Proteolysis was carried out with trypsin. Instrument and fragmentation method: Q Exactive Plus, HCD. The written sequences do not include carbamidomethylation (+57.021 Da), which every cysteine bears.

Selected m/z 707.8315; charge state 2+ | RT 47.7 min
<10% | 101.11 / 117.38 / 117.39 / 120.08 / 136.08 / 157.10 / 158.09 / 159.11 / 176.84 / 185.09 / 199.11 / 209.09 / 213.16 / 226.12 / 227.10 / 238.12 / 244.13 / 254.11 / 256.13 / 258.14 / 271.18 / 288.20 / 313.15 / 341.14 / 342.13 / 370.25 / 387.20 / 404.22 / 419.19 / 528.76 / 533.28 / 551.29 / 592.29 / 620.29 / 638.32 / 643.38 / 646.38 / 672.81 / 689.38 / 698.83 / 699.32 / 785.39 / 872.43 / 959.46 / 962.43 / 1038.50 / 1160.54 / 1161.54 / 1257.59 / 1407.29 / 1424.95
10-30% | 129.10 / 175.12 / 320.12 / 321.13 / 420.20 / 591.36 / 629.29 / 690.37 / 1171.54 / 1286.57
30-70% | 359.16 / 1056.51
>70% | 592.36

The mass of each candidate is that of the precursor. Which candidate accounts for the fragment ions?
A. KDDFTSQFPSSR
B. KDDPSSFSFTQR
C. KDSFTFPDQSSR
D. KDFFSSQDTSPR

Which one? B, KDDPSSFSFTQR.

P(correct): 99%
Annotation: 1056.51 y9, 359.16 b3, 175.12 y1, 1286.57 y11, 1171.54 y10, 959.46 y8, 872.43 y7, 699.32 prec-NH3^2, 226.12 b2-H2O, 638.32 y5, 785.39 y6, 419.19 internal-PSSF, 342.13 b3-NH3, 120.08 imm(F), 341.14 b3-H2O, 698.83 prec-H2O^2, 244.13 b2, 227.10 b2-NH3, 528.76 y9^2, 101.11 a1, 551.29 y4, 1038.50 y9-H2O, 404.22 y3, 185.09 internal-PS, 533.28 y4-H2O, 158.09 y1-NH3, 157.10 internal-PS-CO, 387.20 y3-NH3